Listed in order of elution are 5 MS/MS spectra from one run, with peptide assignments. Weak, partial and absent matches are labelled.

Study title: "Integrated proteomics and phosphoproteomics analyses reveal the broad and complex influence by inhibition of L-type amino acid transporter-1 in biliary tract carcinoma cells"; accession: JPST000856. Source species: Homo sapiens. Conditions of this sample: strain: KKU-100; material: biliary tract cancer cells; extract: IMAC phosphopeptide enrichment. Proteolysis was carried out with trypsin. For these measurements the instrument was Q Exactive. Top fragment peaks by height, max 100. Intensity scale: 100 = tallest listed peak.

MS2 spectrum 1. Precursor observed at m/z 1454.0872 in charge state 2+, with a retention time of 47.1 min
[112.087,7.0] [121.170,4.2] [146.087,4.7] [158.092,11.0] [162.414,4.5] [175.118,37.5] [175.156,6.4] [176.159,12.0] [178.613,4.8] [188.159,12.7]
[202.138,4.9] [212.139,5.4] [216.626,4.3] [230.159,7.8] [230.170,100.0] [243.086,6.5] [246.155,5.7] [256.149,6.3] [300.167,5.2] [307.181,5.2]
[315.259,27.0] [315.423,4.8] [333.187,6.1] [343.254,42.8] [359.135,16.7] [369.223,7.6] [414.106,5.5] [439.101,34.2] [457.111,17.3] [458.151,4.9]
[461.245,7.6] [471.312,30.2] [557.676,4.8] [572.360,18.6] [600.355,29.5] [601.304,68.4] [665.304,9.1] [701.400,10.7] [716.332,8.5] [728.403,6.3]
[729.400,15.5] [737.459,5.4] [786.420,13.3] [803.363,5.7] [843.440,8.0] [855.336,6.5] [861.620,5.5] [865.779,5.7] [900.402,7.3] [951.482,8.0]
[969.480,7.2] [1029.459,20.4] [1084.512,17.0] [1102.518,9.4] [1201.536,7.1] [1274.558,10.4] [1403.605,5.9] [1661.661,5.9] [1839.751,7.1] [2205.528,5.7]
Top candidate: [TMT6plex]-LQEEGGGSDEEETGS[Phospho]PSEDGM[Oxidation]QSAR - 45%; else [TMT6plex]-LQEEGGGSDEEET[Phospho]GSPSEDGM[Oxidation]QSAR - 25%; else [TMT6plex]-LQEEGGGSDEEETGSPS[Phospho]EDGM[Oxidation]QSAR - 20%; else [TMT6plex]-LQEEGGGS[Phospho]DEEETGSPSEDGM[Oxidation]QSAR - 5%
Peaks accounted for for the leading candidate:
| m/z | ion |
|---|---|
| 175.118 | y1 |
| 246.155 | y2 |
| 333.187 | y3 |
| 461.245 | y4 |
| 665.304 | y6 |
| 343.254 | b1 |
| 471.312 | b2 |
| 600.355 | b3 |
| 729.400 | b4 |
| 786.420 | b5 |
| 843.440 | b6 |
| 1102.518 | b9 |
| 158.092 | y1-NH3 |
| 601.304 | y6-CH4SO |
| 716.332 | y7-CH4SO |
| 1029.459 | y10-CH4SO |
| 969.480 | b8-H2O |
| 1084.512 | b9-H2O |
| 315.259 | a1 |
| 572.360 | a3 |
| 701.400 | a4 |
| 112.087 | imm. R-NH3 |
| 230.170 | intact tag |

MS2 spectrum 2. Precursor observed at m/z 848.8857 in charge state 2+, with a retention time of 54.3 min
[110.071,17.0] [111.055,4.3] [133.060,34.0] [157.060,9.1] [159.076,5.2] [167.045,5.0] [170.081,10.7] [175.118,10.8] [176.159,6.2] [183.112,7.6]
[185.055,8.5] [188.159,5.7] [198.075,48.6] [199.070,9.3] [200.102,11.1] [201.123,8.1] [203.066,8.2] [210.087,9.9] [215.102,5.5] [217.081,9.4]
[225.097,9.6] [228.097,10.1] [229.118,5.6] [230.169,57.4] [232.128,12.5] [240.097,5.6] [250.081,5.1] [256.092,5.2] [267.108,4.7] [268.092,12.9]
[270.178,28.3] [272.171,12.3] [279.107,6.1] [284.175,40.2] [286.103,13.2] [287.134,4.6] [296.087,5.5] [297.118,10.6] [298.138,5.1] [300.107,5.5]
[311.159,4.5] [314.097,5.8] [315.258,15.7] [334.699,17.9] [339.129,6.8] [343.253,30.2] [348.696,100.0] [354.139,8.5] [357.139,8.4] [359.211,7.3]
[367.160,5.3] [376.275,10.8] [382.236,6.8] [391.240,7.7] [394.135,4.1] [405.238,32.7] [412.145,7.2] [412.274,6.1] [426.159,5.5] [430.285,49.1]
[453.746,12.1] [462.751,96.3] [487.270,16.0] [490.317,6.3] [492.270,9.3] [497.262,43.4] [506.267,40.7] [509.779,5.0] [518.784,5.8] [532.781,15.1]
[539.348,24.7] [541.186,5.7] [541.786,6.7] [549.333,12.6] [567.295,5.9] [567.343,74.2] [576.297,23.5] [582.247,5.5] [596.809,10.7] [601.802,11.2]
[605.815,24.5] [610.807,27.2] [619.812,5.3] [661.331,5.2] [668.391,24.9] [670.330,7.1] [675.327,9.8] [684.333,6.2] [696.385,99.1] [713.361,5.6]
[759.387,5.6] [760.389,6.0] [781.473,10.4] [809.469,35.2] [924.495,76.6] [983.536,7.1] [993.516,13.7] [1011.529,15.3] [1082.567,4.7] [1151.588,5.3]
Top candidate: [TMT6plex]-ISHELDSAS[Phospho]SEVN - 95%; else [TMT6plex]-ISHELDSASS[Phospho]EVN - 5%
Precursor error: +0.8 ppm; Explained intensity: 58%; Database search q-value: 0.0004; Order taken from the database: S9-E11
Peaks accounted for for the leading candidate:
| m/z | ion |
|---|---|
| 133.060 | y1 |
| 232.128 | y2 |
| 343.253 | b1 |
| 430.285 | b2 |
| 567.343 | b3 |
| 696.385 | b4 |
| 809.469 | b5 |
| 924.495 | b6 |
| 462.751 | b6++ |
| 1011.529 | b7 |
| 506.267 | b7++ |
| 1082.567 | b8 |
| 541.786 | b8++ |
| 215.102 | y2-NH3 |
| 412.274 | b2-H2O |
| 549.333 | b3-H2O |
| 453.746 | b6-H2O++ |
| 993.516 | b7-H2O |
| 497.262 | b7-H2O++ |
| 532.781 | b8-H2O++ |
| 1151.588 | b9-H3PO4 |
| 576.297 | b9-H3PO4++ |
| 619.812 | b10-H3PO4++ |
| 684.333 | b11-H3PO4++ |
| 315.258 | a1 |
| 539.348 | a3 |
| 668.391 | a4 |
| 781.473 | a5 |
| 983.536 | a7 |
| 159.076 | internal-SA |
| 185.055 | internal-DS-H2O |
| 199.070 | internal-SE-H2O |
| 201.123 | internal-LD-CO |
| 203.066 | internal-DS |
| 217.081 | internal-SE |
| 225.097 | internal-SH |
| 229.118 | internal-LD |
| 267.108 | internal-HE |
| 354.139 | internal-SHE |
| 110.071 | imm. H |
| 230.169 | intact tag |

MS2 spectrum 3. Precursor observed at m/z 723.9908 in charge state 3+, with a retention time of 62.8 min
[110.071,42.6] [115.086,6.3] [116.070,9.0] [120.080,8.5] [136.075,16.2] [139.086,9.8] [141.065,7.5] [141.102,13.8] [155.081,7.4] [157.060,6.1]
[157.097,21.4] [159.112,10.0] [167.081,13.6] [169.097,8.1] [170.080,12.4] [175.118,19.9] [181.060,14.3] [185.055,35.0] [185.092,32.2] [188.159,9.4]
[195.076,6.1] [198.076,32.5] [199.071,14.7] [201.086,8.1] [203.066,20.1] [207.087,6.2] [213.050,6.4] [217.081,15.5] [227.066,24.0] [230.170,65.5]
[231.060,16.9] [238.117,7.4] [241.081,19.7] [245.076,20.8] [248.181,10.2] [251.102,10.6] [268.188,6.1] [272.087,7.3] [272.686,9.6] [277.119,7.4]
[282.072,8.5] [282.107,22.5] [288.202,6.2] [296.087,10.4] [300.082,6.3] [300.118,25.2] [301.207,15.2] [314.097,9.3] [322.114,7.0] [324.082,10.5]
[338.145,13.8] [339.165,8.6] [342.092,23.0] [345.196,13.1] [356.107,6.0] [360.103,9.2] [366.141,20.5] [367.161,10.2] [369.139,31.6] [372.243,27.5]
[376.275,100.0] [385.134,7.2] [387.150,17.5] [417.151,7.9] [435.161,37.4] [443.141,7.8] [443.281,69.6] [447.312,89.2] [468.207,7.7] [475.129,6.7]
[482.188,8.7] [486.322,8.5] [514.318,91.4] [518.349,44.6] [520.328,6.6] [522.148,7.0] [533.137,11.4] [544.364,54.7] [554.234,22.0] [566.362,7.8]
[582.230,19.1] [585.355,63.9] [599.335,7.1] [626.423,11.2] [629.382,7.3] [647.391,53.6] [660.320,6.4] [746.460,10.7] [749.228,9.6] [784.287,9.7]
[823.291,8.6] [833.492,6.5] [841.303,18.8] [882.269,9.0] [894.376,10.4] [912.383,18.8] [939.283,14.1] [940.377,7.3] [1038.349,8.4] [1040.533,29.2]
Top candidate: [Acetyl]-ADHS[Phospho]FSDGVPSDSVEAAK[TMT6plex] - 98%
Precursor error: +1.8 ppm; Explained intensity: 37%; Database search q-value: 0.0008; Order taken from the database: A1-H3, F5-D7, P10-D12
Peaks accounted for:
| m/z | ion |
|---|---|
| 376.275 | y1 |
| 447.312 | y2 |
| 518.349 | y3 |
| 647.391 | y4 |
| 746.460 | y5 |
| 833.492 | y6 |
| 366.141 | b3 |
| 533.137 | b4 |
| 882.269 | b7 |
| 939.283 | b8 |
| 1038.349 | b9 |
| 629.382 | y4-H2O |
| 435.161 | b4-H3PO4 |
| 582.230 | b5-H3PO4 |
| 749.228 | b6-H2O |
| 784.287 | b7-H3PO4 |
| 841.303 | b8-H3PO4 |
| 940.377 | b9-H3PO4 |
| 201.086 | a2 |
| 338.145 | a3 |
| 282.107 | internal-PSD-H2O |
| 300.118 | internal-PSD |
| 387.150 | internal-PSDS |
| 110.071 | imm. H |
| 120.080 | imm. F |
| 230.170 | intact tag |

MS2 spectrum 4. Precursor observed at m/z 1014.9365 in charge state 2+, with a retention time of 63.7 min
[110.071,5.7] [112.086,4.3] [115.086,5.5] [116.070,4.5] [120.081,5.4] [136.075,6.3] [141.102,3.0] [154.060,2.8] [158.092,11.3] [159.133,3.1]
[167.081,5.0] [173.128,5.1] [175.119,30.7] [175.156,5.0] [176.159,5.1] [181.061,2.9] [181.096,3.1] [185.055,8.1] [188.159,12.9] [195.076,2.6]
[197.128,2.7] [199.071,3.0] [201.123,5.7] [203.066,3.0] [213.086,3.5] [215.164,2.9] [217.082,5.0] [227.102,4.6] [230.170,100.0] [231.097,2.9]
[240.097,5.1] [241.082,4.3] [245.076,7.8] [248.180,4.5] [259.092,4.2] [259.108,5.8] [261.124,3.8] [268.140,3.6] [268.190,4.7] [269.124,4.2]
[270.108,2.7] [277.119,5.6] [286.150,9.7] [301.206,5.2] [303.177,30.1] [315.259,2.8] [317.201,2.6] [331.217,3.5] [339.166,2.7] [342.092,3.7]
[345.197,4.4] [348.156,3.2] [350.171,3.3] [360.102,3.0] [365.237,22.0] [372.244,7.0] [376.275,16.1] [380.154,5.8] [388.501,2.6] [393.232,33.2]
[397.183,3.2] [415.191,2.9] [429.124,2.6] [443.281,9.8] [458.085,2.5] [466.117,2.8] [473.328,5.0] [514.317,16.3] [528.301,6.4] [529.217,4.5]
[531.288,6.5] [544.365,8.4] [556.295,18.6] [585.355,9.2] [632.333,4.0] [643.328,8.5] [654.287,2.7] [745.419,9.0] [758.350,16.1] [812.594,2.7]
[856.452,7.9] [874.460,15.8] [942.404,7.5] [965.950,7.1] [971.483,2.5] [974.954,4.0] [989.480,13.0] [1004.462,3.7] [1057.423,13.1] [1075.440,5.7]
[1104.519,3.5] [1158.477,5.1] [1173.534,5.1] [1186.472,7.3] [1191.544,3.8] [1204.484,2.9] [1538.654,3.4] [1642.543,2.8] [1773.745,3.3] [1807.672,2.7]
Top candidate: [TMT6plex]-YYSDS[Phospho]DDELTVEQR - 99%
Precursor error: +1.0 ppm; Explained intensity: 60%; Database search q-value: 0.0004; Order taken from the database: V11-E12
Peaks accounted for:
| m/z | ion |
|---|---|
| 175.119 | y1 |
| 303.177 | y2 |
| 531.288 | y4 |
| 632.333 | y5 |
| 745.419 | y6 |
| 874.460 | y7 |
| 989.480 | y8 |
| 1104.519 | y9 |
| 393.232 | b1 |
| 556.295 | b2 |
| 643.328 | b3 |
| 758.350 | b4 |
| 158.092 | y1-NH3 |
| 286.150 | y2-NH3 |
| 415.191 | y3-NH3 |
| 856.452 | y7-H2O |
| 971.483 | y8-H2O |
| 1173.534 | y10-H3PO4 |
| 1538.654 | y13-H3PO4 |
| 942.404 | b6-H3PO4 |
| 1057.423 | b7-H3PO4 |
| 1186.472 | b8-H3PO4 |
| 365.237 | a1 |
| 528.301 | a2 |
| 965.950 | precursor-H3PO4++ |
| 173.128 | internal-TV-CO |
| 185.055 | internal-SD-H2O |
| 201.123 | internal-TV |
| 203.066 | internal-SD |
| 217.082 | internal-DE-CO |
| 245.076 | internal-DE |
| 342.092 | internal-DDE-H2O |
| 360.102 | internal-DDE |
| 112.086 | imm. R-NH3 |
| 136.075 | imm. Y |
| 230.170 | intact tag |

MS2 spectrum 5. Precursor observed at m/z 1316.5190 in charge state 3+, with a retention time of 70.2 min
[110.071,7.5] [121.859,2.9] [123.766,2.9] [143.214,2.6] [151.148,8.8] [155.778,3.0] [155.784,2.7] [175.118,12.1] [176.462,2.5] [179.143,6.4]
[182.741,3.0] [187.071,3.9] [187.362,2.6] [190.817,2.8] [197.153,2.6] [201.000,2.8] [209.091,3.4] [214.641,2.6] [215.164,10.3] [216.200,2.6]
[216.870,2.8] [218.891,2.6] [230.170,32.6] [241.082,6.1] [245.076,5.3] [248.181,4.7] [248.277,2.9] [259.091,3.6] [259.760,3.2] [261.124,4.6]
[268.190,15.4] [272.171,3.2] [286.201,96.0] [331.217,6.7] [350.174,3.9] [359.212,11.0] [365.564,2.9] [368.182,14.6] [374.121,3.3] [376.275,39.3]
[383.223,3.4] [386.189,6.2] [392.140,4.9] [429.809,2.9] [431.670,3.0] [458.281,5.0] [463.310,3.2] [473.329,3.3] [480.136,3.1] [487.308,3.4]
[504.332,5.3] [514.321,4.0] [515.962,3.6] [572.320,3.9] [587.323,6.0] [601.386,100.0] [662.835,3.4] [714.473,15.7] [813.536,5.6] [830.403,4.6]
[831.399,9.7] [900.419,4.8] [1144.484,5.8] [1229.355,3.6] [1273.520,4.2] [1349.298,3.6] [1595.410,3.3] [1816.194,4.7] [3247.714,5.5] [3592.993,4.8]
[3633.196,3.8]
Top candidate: [TMT6plex]-EVEEDS[Phospho]EDEEM[Oxidation]SEDEEDDSS[Phospho]GEEVVIPQK[TMT6plex] - 35%; else [TMT6plex]-EVEEDS[Phospho]EDEEM[Oxidation]SEDEEDDS[Phospho]SGEEVVIPQK[TMT6plex] - 35%; else [TMT6plex]-EVEEDS[Phospho]EDEEM[Oxidation]S[Phospho]EDEEDDSSGEEVVIPQK[TMT6plex] - 20%
Peaks accounted for for the leading candidate:
| m/z | ion |
|---|---|
| 376.275 | y1 |
| 504.332 | y2 |
| 601.386 | y3 |
| 714.473 | y4 |
| 813.536 | y5 |
| 359.212 | b1 |
| 458.281 | b2 |
| 587.323 | b3 |
| 831.399 | b5 |
| 487.308 | y2-NH3 |
| 900.419 | b6-H3PO4 |
| 1144.484 | b8-H3PO4 |
| 1273.520 | b9-H3PO4 |
| 331.217 | a1 |
| 374.121 | internal-EED |
| 230.170 | intact tag |